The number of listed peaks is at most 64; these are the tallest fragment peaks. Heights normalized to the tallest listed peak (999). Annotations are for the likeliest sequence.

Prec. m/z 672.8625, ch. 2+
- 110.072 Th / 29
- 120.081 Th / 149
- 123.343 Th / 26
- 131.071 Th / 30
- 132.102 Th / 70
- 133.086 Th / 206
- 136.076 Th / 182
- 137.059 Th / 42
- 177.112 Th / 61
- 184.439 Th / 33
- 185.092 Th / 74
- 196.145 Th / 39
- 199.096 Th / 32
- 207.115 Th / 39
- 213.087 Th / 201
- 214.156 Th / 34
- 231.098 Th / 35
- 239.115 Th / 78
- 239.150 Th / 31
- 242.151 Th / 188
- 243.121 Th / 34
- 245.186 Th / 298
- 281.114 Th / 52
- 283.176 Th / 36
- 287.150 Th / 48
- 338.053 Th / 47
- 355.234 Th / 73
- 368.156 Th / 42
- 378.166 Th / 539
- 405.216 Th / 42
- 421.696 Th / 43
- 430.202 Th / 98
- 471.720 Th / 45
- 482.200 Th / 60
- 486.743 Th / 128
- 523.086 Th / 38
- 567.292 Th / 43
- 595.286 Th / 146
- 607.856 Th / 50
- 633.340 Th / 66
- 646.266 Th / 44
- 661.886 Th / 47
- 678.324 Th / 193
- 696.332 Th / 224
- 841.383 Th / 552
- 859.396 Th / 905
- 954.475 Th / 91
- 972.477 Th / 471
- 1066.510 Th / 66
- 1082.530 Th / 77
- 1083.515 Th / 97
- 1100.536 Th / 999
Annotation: y1 = 132.102; y2 = 245.186; b2 = 239.115; b3 = 368.156; b4 = 482.200; b5 = 595.286; b6 = 696.332; b7 = 859.396; b7++ = 430.202; b8 = 972.477; b8++ = 486.743; b9 = 1100.536; y3-H2O = 355.234; b6-H2O = 678.324; b7-H2O = 841.383; b8-H2O = 954.475; b9-H2O = 1082.530; b9-NH3 = 1083.515; a5 = 567.292; internal LQ-CO = 214.156; internal LQ = 242.151; internal YLQ = 405.216; Imm-H = 110.072; Imm-Y = 136.076
Possible identities:
1) THENLTYLQLL (prob. 99%)
Elemental formula: C61H97N15O19
Error: +1.4 ppm
Matched intensity: 70%
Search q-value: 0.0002

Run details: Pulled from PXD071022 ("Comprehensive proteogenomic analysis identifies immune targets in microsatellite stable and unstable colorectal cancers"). The origin of the sample is Homo sapiens. Conditions of this sample: material: primary tumor tissue (colon); clinical group: colorectal adenocarcinoma; extract: HLA class I peptides (W6/32 immunoprecipitation). Note that the peptides were measured with no protease digestion. The spectra were recorded on Orbitrap Ascend.